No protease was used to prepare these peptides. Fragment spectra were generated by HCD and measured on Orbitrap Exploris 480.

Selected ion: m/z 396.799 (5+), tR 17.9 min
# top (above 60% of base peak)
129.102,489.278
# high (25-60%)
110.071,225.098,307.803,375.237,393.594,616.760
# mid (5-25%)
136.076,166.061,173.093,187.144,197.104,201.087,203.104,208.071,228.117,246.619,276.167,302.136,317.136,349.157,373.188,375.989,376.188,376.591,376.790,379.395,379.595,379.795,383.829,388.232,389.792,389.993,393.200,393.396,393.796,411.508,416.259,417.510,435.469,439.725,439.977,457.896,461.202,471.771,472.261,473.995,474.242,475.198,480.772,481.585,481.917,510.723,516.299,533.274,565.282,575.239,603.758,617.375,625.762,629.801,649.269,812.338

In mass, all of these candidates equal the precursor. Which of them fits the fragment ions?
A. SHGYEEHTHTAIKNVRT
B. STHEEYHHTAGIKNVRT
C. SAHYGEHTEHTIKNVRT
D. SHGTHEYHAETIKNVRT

(D)

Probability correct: 99%
Ions assigned:
110.071  Imm-H
136.076  Imm-Y
173.093  int AE-CO
197.104  a2
201.087  int AE
225.098  b2
276.167  y2
302.136  int AET
317.136  b8+++
375.237  y3
379.395  y16^5
379.595  y16^5 13C
379.795  y16^5 13C2
383.829  b10+++
393.200  p-H2O^5
393.396  p-NH3^5
393.594  p-NH3^5 13C
393.796  p-NH3^5 13C2
416.259  y7++
417.510  b11+++
471.771  y8-H2O++
472.261  y8-NH3++
475.198  b8++
480.772  y8++
489.278  y4
510.723  b9++
516.299  y9++
533.274  y13+++
575.239  b10++
616.760  b11-H2O++
617.375  y5
625.762  b11++
649.269  b6
812.338  b7